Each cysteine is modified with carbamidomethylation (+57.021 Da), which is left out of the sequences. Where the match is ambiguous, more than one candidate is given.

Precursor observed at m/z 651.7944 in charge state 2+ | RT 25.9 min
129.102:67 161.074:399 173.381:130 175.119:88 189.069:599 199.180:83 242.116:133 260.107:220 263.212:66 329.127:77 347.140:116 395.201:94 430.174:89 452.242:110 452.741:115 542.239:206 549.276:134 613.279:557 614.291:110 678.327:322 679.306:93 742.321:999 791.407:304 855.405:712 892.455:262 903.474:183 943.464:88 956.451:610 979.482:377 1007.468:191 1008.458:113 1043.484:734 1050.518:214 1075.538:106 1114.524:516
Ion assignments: 161.074 -> a2 | 175.119 -> y1 | 189.069 -> b2 | 260.107 -> b3 | 329.127 -> b4-H2O | 347.140 -> b4 | 395.201 -> y3 | 430.174 -> b5-H2O | 542.239 -> y4 | 549.276 -> y5-CH4SO | 613.279 -> y5 | 742.321 -> y6 | 791.407 -> y7-CH4SO | 855.405 -> y7 | 892.455 -> y8-CH4SO | 956.451 -> y8 | 979.482 -> y9-CH4SO | 1043.484 -> y9 | 1050.518 -> y10-CH4SO | 1114.524 -> y10
Top hit: GMASTLEAM(+15.99)GYR - 0.99
Mods: oxidation on M9
Molecular formula: C53H87N15O19S2
Monoisotopic mass: 1301.5744 Da
Precursor error: -0.1 ppm
From protein: Long-chain-fatty-acid--CoA ligase (FEAC_01680, A0A0D8FYC7)
Species: Ferrimicrobium acidiphilum
Precursor neutral mass: 1301.574 Da

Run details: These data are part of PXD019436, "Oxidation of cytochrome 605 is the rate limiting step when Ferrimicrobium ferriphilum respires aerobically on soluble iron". The sample analysed here came from Ferrimicrobium acidiphilum DSM 19497. Experimental condition: strain: DSM 19497; material: cells. The sample was digested using trypsin. The fragmentation method was HCD, and the measurements were made on Orbitrap Fusion.